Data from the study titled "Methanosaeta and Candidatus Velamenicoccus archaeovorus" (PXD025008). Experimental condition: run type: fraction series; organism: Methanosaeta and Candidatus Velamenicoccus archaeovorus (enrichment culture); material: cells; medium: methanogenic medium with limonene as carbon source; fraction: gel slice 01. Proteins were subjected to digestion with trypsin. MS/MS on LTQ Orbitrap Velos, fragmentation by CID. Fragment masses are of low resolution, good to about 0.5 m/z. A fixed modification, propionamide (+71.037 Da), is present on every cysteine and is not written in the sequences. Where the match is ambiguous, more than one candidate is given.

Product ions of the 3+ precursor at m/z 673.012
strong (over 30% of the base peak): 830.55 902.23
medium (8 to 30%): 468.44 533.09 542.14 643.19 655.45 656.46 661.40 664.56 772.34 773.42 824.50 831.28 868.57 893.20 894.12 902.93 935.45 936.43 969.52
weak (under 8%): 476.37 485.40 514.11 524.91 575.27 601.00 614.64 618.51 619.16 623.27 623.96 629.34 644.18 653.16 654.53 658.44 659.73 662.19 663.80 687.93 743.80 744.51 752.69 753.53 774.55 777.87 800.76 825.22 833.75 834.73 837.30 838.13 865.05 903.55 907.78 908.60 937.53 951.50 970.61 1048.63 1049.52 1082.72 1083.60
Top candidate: TIEEKPAVTIYEEYFGK (secure, 99%)
Formula: C94H141N19O30 | Share of listed intensity explained: 33% | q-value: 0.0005 | Measured neutral mass: 2016.014 Da
Peak annotations: {"y15 2+": 902.23, "y7": 935.45, "y7 isotope": 936.43, "y6": 772.34, "y5": 643.19, "b8": 868.57, "y7 2+": 468.44, "b9": 969.52, "b10 2+": 542.14, "y9 2+": 575.27, "b9 2+": 485.40, "b12 2+": 687.93, "b10": 1082.72, "b9-H2O": 951.50, "b9 isotope": 970.61}